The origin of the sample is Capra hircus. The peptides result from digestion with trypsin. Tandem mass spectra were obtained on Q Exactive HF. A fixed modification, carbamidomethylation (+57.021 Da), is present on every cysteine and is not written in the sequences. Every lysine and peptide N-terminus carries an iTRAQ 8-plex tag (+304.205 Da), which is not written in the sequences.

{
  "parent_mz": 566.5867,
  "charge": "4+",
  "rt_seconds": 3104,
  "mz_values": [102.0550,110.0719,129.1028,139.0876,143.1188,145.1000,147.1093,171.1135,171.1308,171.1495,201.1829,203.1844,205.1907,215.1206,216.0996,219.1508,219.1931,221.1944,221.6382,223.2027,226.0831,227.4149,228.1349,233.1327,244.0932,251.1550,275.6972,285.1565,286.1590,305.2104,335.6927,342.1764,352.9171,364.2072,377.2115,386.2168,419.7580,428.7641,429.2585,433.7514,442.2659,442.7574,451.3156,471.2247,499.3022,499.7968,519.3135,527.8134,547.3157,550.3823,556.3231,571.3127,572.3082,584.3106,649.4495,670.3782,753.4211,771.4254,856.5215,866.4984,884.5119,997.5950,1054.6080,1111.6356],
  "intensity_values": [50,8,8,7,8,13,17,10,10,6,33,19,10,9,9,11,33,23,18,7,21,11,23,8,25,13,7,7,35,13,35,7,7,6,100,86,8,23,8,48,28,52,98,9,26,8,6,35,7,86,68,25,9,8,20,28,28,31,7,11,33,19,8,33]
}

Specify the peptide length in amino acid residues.
15 residues in total.

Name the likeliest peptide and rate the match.
* HEVTILGGLNEFVVK | 99%

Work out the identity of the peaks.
[(451.3156, "y1 +K"), (550.3823, "y2 +V"), (275.6972, "y2++"), (649.4495, "y3 +V"), (442.2659, "b1 +H"), (221.6382, "b1++"), (571.3127, "b2 +E"), (286.1590, "b2++"), (670.3782, "b3 +V"), (335.6927, "b3++"), (771.4254, "b4 +T"), (386.2168, "b4++"), (884.5119, "b5 +I"), (442.7574, "b5++"), (997.5950, "b6 +L"), (499.3022, "b6++"), (1054.6080, "b7 +G"), (527.8134, "b7++"), (1111.6356, "b8 +G"), (556.3231, "b8++"), (753.4211, "b4-H2O"), (377.2115, "b4-H2O++"), (866.4984, "b5-H2O"), (433.7514, "b5-H2O++"), (547.3157, "b8-H2O++"), (143.1188, "int(LG-CO)"), (171.1135, "int(LG)"), (226.0831, "int(NE-H2O)"), (228.1349, "int(LN)"), (244.0932, "int(NE)"), (285.1565, "int(GLN)"), (342.1764, "int(GGLN)"), (102.0550, "imm(E)"), (110.0719, "imm(H)"), (305.2104, "tag ion")]